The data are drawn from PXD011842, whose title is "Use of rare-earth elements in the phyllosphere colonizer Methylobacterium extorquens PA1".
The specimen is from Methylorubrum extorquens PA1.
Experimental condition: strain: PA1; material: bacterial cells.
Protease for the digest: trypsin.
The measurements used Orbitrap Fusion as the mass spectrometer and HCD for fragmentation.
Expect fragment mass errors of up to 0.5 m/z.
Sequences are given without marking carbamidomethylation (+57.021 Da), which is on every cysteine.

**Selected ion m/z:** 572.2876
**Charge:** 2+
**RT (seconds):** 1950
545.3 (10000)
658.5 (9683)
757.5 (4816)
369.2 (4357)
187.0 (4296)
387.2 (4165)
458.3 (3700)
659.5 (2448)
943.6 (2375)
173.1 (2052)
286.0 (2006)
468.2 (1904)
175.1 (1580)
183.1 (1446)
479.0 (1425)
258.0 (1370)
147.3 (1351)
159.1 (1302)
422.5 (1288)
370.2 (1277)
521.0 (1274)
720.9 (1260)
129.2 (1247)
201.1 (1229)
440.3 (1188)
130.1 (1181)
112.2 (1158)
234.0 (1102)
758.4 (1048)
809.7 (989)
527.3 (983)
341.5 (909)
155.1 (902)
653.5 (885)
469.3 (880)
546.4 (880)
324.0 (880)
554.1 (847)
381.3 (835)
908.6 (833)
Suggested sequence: EAGEVLSAPDR (prob. 99%)
Modifications: none
Calculated mass: 1142.5568 Da
Error: +3.4 ppm
Explained intensity: 68%
Bonds covered: 7 of 10
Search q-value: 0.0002
Measured neutral mass: 1142.561 Da
Fragment matches:
173.1  a2
175.1  y1
183.1  b2-H2O
201.1  b2
258.0  b3
369.2  b4-H2O
370.2  b4-H2O 13C
387.2  y3 or b4
440.3  y4-H2O
458.3  y4
468.2  b5-H2O
527.3  y5-H2O
545.3  y5
546.4  y5 13C
658.5  y6
659.5  y6 13C
757.5  y7
758.4  y7 13C
943.6  y9